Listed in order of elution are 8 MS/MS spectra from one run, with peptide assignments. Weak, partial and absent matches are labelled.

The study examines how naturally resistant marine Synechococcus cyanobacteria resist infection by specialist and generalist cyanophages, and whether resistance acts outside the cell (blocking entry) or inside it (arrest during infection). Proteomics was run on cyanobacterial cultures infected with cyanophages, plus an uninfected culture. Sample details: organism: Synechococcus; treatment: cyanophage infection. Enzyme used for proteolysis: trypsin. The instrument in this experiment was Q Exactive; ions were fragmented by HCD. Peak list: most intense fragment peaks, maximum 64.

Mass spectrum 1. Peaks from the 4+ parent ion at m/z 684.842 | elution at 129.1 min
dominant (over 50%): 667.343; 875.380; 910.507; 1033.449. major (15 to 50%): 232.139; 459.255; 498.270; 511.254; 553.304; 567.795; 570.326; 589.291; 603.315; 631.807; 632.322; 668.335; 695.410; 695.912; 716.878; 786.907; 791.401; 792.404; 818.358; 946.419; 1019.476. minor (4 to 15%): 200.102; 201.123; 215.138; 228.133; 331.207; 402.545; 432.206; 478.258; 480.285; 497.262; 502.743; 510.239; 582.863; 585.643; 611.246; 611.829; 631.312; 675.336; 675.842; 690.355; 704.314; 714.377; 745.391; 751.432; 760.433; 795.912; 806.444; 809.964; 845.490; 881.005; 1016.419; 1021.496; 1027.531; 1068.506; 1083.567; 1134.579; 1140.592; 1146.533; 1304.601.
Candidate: HAKPISDSNAIAQVGTISAGNDEEVGR
How sure: 99%
Calculated mass: 2735.3474 Da; Intensity explained: 56%; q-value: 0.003; Termini: one end was not made by the enzyme
Fragment annotation:
232.139 → y2 +GR
331.207 → y3 +V
589.291 → y5 +EE
704.314 → y6 +D
818.358 → y7 +N
875.380 → y8 +G
946.419 → y9 +A
1033.449 → y10 +S
1146.533 → y11 +I
1304.601 → y13 +GT
1021.496 → b10
511.254 → b10²⁺
1134.579 → b11 +I
567.795 → b11²⁺
603.315 → b12²⁺ +A
402.545 → b12³⁺
667.343 → b13²⁺ +Q
716.878 → b14²⁺ +V
478.258 → b14³⁺
745.391 → b15²⁺ +G
497.262 → b15³⁺
795.912 → b16²⁺ +T
1016.419 → y10-NH3
502.743 → b10-NH3²⁺
786.907 → b16-H2O²⁺
200.102 → internal AQ
201.123 → internal IS
215.138 → internal TI
228.133 → internal QV

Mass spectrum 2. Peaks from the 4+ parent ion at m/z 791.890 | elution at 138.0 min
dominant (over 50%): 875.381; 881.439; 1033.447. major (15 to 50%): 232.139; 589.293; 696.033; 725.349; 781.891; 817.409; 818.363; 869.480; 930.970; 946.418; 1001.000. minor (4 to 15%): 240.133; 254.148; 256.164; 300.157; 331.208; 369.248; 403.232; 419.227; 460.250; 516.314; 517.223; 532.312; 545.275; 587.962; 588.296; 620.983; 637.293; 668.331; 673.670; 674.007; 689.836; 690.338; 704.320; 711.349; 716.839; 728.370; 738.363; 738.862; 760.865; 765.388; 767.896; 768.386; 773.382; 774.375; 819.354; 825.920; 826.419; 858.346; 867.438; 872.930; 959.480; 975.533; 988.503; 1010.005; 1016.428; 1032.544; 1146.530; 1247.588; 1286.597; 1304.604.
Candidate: (+57.02)-IEEHAKPISDSNAIAQVGTISAGNDEEVGR
How sure: 30%
Also possible: IEEH(+57.02)AKPISDSNAIAQVGTISAGNDEEVGR 20%; IE(+57.02)EHAKPISDSNAIAQVGTISAGNDEEVGR 15%; IEE(+57.02)HAKPISDSNAIAQVGTISAGNDEEVGR 5%
These differ only in where the modification sits.
Fragment annotation, assuming the first:
232.139 → y2 +GR
331.208 → y3 +V
460.250 → y4 +E
589.293 → y5 +E
704.320 → y6 +D
818.363 → y7 +N
875.381 → y8 +G
946.418 → y9 +A
1033.447 → y10 +S
517.223 → y10²⁺
1146.530 → y11 +I
1247.588 → y12 +T
1304.604 → y13 +G
300.157 → b2 +(+57.02)-IE
637.293 → b5 +EHA
765.388 → b6 +K
975.533 → b8 +PI
689.836 → b12²⁺
725.349 → b13²⁺ +A
781.891 → b14²⁺ +I
817.409 → b15²⁺ +A
545.275 → b15³⁺
881.439 → b16²⁺ +Q
587.962 → b16³⁺
930.970 → b17²⁺ +V
620.983 → b17³⁺
959.480 → b18²⁺ +G
1010.005 → b19²⁺ +T
673.670 → b19³⁺
858.346 → y8-NH3
1016.428 → y10-NH3
1286.597 → y13-H2O
716.839 → b13-NH3²⁺
773.382 → b14-NH3²⁺
872.930 → b16-NH3²⁺
1001.000 → b19-H2O²⁺
256.164 → internal AIA
588.296 → b16³⁺+i
674.007 → b19³⁺+i
690.338 → b12²⁺+i

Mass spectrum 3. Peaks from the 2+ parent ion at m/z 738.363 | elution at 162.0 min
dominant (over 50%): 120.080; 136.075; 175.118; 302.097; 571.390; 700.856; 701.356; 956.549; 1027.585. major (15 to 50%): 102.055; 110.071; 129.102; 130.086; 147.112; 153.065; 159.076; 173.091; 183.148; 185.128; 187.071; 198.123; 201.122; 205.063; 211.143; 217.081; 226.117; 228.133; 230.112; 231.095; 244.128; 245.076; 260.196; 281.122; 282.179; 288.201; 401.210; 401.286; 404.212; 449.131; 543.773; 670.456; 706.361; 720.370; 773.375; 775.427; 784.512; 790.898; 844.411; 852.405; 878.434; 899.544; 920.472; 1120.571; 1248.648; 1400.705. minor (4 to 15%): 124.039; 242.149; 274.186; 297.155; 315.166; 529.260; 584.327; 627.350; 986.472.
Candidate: DEGM(+15.99)AGDNVGLLLR
How sure: 99%
Calculated mass: 1474.7086 Da; Intensity explained: 36%; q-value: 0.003; Termini: one end was not made by the enzyme
Fragment annotation:
175.118 → y1 +R
288.201 → y2 +L
401.286 → y3 +L
571.390 → y5 +GL
670.456 → y6 +V
956.549 → y9 +GDN
1027.585 → y10 +A
245.076 → b2 +DE
302.097 → b3 +G
449.131 → b4 +M(+15.99)
217.081 → a2
706.361 → prec-CH4SO²⁺
102.055 → immonium E

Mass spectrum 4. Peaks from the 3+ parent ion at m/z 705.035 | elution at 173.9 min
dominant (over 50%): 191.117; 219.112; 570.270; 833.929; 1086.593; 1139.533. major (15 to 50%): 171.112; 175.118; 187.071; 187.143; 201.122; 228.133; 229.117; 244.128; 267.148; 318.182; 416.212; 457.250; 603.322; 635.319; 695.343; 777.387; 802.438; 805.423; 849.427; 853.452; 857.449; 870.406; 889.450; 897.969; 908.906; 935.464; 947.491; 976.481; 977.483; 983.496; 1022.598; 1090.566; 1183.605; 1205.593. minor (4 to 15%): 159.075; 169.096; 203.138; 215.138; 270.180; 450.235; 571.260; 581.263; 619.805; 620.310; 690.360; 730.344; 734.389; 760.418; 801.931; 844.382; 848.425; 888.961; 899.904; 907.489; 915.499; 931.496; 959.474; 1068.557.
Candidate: FAVQLNDTHPAIAVAELM(+15.99)R with an M+1 precursor
How sure: 99%
Calculated mass: 2111.0834 Da; Intensity explained: 41%; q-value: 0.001
Fragment annotation:
175.118 → y1 +R
635.319 → y5
734.389 → y6 +V
805.423 → y7 +A
1086.593 → y10 +PAI
777.387 → y14²⁺
833.929 → y15²⁺ +L
897.969 → y16²⁺ +Q
947.491 → y17²⁺ +V
219.112 → b2 +FA
318.182 → b3 +V
889.450 → b8
1022.598 → y10-CH4SO
603.322 → y11-H2O²⁺
801.931 → y15-CH4SO²⁺
888.961 → y16-H2O²⁺
915.499 → y17-CH4SO²⁺
191.117 → a2
802.438 → y15-CH4SO²⁺+i

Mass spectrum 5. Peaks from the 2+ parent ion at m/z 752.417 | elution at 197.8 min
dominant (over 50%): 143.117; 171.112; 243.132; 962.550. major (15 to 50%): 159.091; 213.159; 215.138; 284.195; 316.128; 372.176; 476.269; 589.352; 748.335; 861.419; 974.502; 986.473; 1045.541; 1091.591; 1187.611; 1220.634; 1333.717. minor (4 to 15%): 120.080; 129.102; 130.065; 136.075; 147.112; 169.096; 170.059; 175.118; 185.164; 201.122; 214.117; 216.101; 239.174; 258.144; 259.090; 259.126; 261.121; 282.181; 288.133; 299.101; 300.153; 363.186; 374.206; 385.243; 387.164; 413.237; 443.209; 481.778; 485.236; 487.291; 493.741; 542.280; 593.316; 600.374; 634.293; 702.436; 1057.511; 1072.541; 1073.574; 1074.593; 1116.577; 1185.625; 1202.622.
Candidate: AVLEEPYILLTDK
How sure: 99%
Calculated mass: 1502.8232 Da; Intensity explained: 63%; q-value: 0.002; Termini: one end was not made by the enzyme
Fragment annotation:
147.112 → y1 +K
363.186 → y3 +TD
476.269 → y4 +L
589.352 → y5 +L
702.436 → y6 +I
962.550 → y8 +PY
481.778 → y8²⁺
1091.591 → y9 +E
1220.634 → y10 +E
1333.717 → y11 +L
171.112 → b2 +AV
284.195 → b3 +L
413.237 → b4 +E
542.280 → b5 +E
129.102 → y1-H2O
1073.574 → y9-H2O
1202.622 → y10-H2O
143.117 → a2
385.243 → a4
185.164 → internal VL-CO
213.159 → internal VL
215.138 → internal LT
243.132 → internal LE
259.090 → internal EE
261.121 → internal PY
372.176 → internal LEE
374.206 → internal PYI
487.291 → internal PYIL
600.374 → internal PYILL
136.075 → immonium Y

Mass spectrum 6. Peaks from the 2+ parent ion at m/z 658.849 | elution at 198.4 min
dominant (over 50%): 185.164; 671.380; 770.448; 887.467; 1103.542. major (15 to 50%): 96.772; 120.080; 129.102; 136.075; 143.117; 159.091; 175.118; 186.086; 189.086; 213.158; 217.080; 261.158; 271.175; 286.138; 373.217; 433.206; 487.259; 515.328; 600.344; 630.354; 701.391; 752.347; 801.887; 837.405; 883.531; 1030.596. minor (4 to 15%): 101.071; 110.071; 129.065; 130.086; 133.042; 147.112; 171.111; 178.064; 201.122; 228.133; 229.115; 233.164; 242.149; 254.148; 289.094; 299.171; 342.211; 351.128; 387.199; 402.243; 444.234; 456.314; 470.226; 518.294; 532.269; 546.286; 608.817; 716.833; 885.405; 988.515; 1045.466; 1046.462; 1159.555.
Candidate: VIDTWADILNR with an M+1 precursor
How sure: 90%
Calculated mass: 1314.6932 Da; Intensity explained: 32%; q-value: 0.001
Fragment annotation:
175.118 → y1 +R
402.243 → y3 +LN
515.328 → y4 +I
630.354 → y5 +D
701.391 → y6 +A
887.467 → y7 +W
444.234 → y7²⁺
988.515 → y8 +T
1103.542 → y9 +D
608.817 → y10²⁺ +I
213.158 → b2 +VI
185.164 → a2
159.091 → immonium W

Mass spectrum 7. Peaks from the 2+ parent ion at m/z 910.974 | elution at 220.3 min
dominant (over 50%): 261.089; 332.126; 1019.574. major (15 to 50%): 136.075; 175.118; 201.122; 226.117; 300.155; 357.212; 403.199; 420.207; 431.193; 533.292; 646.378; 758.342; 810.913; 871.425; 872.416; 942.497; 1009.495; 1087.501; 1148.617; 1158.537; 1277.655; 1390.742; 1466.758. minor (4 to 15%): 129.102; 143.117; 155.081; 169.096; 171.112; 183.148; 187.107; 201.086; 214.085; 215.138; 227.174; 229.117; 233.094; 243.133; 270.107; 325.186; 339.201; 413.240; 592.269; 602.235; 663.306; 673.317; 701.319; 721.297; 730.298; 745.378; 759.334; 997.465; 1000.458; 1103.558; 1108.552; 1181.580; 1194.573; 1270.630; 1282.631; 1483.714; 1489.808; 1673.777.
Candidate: MEAVLEEPYILLTD(+57.02)K
How sure: 40%
Also possible: MEAVLEEPYILLTDK(+57.02) 30%
These differ only in where the modification sits.
Fragment annotation, assuming the first:
420.207 → y3 +TD(+57.02)K
533.292 → y4 +L
646.378 → y5 +L
1019.574 → y8 +PYI
1148.617 → y9 +E
1277.655 → y10 +E
1390.742 → y11 +L
1489.808 → y12 +V
261.089 → b2 +ME
332.126 → b3 +A
431.193 → b4 +V
673.317 → b6 +LE
129.102 → y1-H2O
1270.630 → b11-H2O
233.094 → a2
403.199 → a4
143.117 → internal AV-CO
171.112 → internal AV
201.086 → internal EA
215.138 → internal LT
227.174 → internal IL
243.133 → internal LE
300.155 → internal EAV
413.240 → internal EAVL
136.075 → immonium Y

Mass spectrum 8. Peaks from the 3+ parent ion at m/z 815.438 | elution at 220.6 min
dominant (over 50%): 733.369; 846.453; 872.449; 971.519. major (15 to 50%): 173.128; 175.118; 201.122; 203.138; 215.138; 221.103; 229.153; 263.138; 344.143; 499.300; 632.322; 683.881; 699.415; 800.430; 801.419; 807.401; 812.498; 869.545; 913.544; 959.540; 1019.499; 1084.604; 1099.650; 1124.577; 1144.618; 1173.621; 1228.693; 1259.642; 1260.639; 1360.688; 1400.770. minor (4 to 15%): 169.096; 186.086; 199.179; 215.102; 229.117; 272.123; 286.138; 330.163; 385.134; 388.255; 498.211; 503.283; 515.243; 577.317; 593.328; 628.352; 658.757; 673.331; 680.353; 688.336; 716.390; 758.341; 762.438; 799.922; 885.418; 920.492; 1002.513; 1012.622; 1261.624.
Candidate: KAMLEDIAVLTN(+0.98)GQLITEDAGLK
How sure: 99%
Calculated mass: 2443.2880 Da; Intensity explained: 51%; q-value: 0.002
Fragment annotation:
388.255 → y4
503.283 → y5 +D
632.322 → y6 +E
733.369 → y7 +T
846.453 → y8 +I
959.540 → y9 +L
1144.618 → y11 +GQ
1259.642 → y12 +N(+0.98)
1360.688 → y13 +T
688.336 → b6
801.419 → b7 +I
872.449 → b8 +A
971.519 → b9 +V
1084.604 → b10 +L
593.328 → b11²⁺ +T
799.922 → b15²⁺
186.086 → internal GQ
201.122 → internal DI-CO
215.138 → internal LT
229.117 → internal DI
330.163 → internal LTN(+0.98)
800.430 → b15²⁺+i
1260.639 → y12+i